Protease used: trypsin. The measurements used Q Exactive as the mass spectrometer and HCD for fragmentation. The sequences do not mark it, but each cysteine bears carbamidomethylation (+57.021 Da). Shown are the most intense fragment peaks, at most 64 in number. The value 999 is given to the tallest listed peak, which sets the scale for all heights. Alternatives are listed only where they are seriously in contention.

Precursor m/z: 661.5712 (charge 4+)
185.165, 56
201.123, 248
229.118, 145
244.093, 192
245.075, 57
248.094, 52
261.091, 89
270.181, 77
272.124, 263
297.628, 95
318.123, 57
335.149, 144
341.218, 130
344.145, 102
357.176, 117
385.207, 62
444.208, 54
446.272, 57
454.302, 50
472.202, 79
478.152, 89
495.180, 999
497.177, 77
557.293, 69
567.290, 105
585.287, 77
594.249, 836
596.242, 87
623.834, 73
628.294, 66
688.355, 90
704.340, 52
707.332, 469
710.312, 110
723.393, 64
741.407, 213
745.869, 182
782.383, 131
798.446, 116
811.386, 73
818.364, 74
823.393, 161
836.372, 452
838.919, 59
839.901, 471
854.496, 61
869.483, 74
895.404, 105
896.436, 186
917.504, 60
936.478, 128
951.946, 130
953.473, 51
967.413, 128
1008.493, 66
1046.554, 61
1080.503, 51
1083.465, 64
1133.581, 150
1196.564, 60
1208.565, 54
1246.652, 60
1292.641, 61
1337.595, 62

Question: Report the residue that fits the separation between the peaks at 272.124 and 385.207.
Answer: The step is 113.083; leucine or isoleucine (L/I) has residue mass 113.084 and matches it.

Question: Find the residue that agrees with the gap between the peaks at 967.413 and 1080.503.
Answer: It works out to 113.090, which fits leucine or isoleucine (L/I) (residue mass 113.084).

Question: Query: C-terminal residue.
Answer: Arginine [R].

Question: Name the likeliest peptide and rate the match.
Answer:
1. GVDLDQLLDLSHEQLMELVCCR, probability 99%

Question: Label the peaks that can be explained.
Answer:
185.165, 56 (?)
201.123, 248 (int LS)
229.118, 145 (int DL)
244.093, 192 (int DQ)
245.075, 57 (?)
248.094, 52 (y3 2+)
261.091, 89 (int ME)
270.181, 77 (?)
272.124, 263 (b3)
297.628, 95 (y4 2+)
318.123, 57 (y2-NH3)
335.149, 144 (y2)
341.218, 130 (?)
344.145, 102 (int DLD)
357.176, 117 (int LDQ)
385.207, 62 (b4)
444.208, 54 (?)
446.272, 57 (?)
454.302, 50 (?)
472.202, 79 (int DLDQ)
478.152, 89 (y3-NH3)
495.180, 999 (y3)
497.177, 77 (?)
557.293, 69 (?)
567.290, 105 (?)
585.287, 77 (?)
594.249, 836 (y4)
596.242, 87 (?)
623.834, 73 (?)
628.294, 66 (b6)
688.355, 90 (?)
704.340, 52 (?)
707.332, 469 (y5)
710.312, 110 (?)
723.393, 64 (?)
741.407, 213 (?)
745.869, 182 (?)
782.383, 131 (b14 2+)
798.446, 116 (?)
811.386, 73 (?)
818.364, 74 (y6-H2O)
823.393, 161 (?)
836.372, 452 (y6)
838.919, 59 (b15 2+)
839.901, 471 (?)
854.496, 61 (?)
869.483, 74 (?)
895.404, 105 (y14 2+)
896.436, 186 (?)
917.504, 60 (?)
936.478, 128 (?)
951.946, 130 (y15 2+)
953.473, 51 (?)
967.413, 128 (y7)
1008.493, 66 (y16 2+)
1046.554, 61 (?)
1080.503, 51 (y8)
1083.465, 64 (?)
1133.581, 150 (?)
1196.564, 60 (?)
1208.565, 54 (y9)
1246.652, 60 (?)
1292.641, 61 (?)
1337.595, 62 (y10)

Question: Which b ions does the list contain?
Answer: b3, b4, b6, b14 and b15.

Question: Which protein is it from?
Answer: 40S ribosomal protein S15 (NEMVEDRAFT_v1g181408, A7RS93), residues 23 to 44.

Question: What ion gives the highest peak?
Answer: m/z 495.180 is labelled y3, which refers to the last 3 residues (CCR), charge 1+.

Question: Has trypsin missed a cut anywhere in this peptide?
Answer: No site was missed.